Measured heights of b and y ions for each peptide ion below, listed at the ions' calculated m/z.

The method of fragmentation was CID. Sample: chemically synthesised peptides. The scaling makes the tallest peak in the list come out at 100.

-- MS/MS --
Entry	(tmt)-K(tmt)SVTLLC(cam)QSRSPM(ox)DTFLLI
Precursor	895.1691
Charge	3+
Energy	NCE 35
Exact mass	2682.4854
M/Z;I;Ion
1220.161;100;b17^2
1163.619;73;b16^2
792.381;31;y13^2
816.487;31;b10^2
721.413;23;y6
860.003;23;b11^2
1090.084;23;b15^2
1039.561;19;b14^2
694.920;8;b8^2
712.366;8;y12^2
874.576;8;b4
982.047;8;b13^2
1276.703;8;b18^2
550.876;4;b6^2
738.436;4;b9^2
965.501;4;y8

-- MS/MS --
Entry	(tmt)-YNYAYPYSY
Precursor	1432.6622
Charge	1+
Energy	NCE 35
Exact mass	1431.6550
M/Z;I;Ion
904.440;100;b5
741.377;47;b4
670.340;20;b3
1251.588;17;b8
1164.556;15;b7
507.276;9;b2
1001.493;2;b6
529.229;1;y4

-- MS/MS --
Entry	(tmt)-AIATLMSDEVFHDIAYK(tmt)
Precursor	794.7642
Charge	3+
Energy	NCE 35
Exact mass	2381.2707
M/Z;I;Ion
830.501;100;b6
610.376;52;y3
838.487;47;y5
723.460;38;y4
539.339;35;y2
376.276;25;y1
922.477;24;b15^2
975.546;24;y6
886.958;22;b14^2
699.460;19;b5
772.903;19;b12^2
1260.671;19;b10
1407.739;18;b11
776.896;17;y11^2
611.345;16;y8^2
1161.602;16;b9
1032.560;15;b8
488.277;13;y6^2
1122.615;12;y7
561.811;11;y7^2
1004.008;9;b16^2
675.866;8;y9^2
586.376;7;b4
917.533;7;b7
414.291;6;b2
485.328;6;b3
733.380;6;y10^2
301.207;5;b1
1041.543;5;y16^2
985.001;4;y15^2
842.416;3;y12^2
898.958;2;y13^2
1221.683;2;y8
949.482;1;y14^2
1552.785;1;y11

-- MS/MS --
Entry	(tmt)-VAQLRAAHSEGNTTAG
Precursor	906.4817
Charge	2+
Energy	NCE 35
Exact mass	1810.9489
M/Z;I;Ion
868.557;100;b6
732.399;68;b12^2
646.867;64;b10^2
833.447;49;b14^2
1076.653;34;b8
939.594;28;b7
782.923;24;b13^2
873.370;20;y9
1483.725;20;y15
797.519;18;b5
675.378;17;b11^2
538.830;15;b8^2
528.334;13;b3
582.346;11;b9^2
1292.727;11;b10
1284.629;10;y13
329.239;9;b1
1171.545;9;y12
400.276;8;b2
641.418;8;b4
1163.685;8;b9
736.311;7;y8
1412.688;7;y14
1015.444;5;y11
742.366;4;y15^2
944.407;4;y10
649.279;3;y7
1349.749;3;b11
520.236;2;y6
642.818;2;y13^2
1463.792;2;b12

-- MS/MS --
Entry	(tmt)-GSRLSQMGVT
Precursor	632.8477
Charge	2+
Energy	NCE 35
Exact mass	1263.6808
M/Z;I;Ion
573.319;100;b9^2
523.784;88;b8^2
495.274;14;b7^2
1046.561;12;b8
429.753;9;b6^2
858.500;5;b6
530.325;4;b3
989.540;4;b7
1145.630;3;b9
365.724;2;b5^2
374.224;2;b2
730.441;2;b5
287.192;1;b1
407.196;1;y4
535.254;1;y5